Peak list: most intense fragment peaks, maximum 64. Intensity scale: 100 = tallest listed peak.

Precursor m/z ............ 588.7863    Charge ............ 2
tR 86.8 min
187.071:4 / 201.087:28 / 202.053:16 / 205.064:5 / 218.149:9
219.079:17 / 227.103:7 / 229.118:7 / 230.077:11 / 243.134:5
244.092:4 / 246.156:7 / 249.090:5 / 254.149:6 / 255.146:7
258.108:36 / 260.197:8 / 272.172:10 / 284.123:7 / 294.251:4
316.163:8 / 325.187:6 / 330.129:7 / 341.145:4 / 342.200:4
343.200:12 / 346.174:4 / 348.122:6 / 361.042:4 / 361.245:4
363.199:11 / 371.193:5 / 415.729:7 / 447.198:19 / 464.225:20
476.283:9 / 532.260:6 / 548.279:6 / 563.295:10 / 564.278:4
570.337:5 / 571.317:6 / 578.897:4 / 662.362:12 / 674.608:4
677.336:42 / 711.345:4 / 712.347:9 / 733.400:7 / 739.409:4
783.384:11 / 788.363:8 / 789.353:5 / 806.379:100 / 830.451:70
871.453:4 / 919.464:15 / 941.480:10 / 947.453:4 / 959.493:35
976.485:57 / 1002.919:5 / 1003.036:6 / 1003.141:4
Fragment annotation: 187.071 -> int(EG); 201.087 -> b2; 243.134 -> int(IE); 244.092 -> int(EN); 246.156 -> y2; 258.108 -> b3; 343.200 -> a4; 371.193 -> b4; 447.198 -> y3-NH3; 464.225 -> y3; 563.295 -> y4; 677.336 -> y5; 788.363 -> y6-H2O; 789.353 -> y6-NH3; 806.379 -> y6; 919.464 -> y7; 976.485 -> y8
Peptide candidates: {"AEGIENVW(diox)AR": "highly likely, 90%"}
Modified residues: dioxidation on W8
Monoisotopic mass: 1175.5571 Da
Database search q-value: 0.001
Neutral mass: 1175.558 Da
Order taken from the database: A1-E2, A9-R10

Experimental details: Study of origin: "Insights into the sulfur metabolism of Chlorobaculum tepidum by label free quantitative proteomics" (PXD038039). Organism: Chlorobaculum tepidum TLS. Sample conditions: material: whole cell lysate; time: 40 hours post incubation. Enzyme: trypsin. The fragments were produced by HCD.